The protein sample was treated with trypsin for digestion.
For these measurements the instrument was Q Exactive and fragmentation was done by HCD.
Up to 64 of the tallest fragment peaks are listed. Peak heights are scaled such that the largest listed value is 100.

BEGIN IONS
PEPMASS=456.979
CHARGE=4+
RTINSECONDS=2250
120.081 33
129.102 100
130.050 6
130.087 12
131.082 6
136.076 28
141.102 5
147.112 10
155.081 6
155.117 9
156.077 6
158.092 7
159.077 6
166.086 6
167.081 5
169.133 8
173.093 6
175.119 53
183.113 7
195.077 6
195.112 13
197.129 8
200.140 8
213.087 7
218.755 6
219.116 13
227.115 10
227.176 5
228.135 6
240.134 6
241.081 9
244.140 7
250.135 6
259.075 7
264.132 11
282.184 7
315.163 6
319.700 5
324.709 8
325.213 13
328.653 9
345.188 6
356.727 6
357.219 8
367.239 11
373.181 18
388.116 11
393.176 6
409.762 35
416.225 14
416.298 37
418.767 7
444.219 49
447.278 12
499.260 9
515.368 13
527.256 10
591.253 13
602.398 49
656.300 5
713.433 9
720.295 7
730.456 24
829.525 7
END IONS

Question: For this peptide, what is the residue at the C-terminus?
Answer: It is arginine (R).

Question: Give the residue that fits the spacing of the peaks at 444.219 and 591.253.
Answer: They sit 147.034 apart, and that matches methionine (M) with oxidation (residue mass 147.035).

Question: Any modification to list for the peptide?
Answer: Yes. Reportable: oxidation on M5 and oxidation on M8.

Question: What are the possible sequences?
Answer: SREAM(+15.99)EEM(+15.99)VQSVIKR [firm, 99%]

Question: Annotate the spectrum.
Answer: 158.092 y(1)-NH3, 175.119 y(1), 200.140 y(3)-NH3 2+, 227.115 b(2)-NH3, 244.140 b(2), 345.188 a(3), 356.727 y(6)-H2O 2+, 357.219 y(6)-NH3 2+, 373.181 b(3), 416.225 a(4), 416.298 y(3), 444.219 b(4), 515.368 y(4), 527.256 b(5)-CH4SO, 591.253 b(5), 602.398 y(5), 656.300 b(6)-CH4SO, 713.433 y(6)-NH3, 720.295 b(6), 730.456 y(6), 829.525 y(7)

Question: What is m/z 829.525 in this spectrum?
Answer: The m/z 829.525 peak is y(7), meaning the last 7 residues (VQSVIKR), charge 1+.

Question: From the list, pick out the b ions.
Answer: b2, b3, b4, b5 and b6.

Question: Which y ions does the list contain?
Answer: y1, y3, y4, y5, y6 and y7.

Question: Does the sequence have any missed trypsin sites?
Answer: The enzyme failed to cut after R2 and K14, giving a count of 2.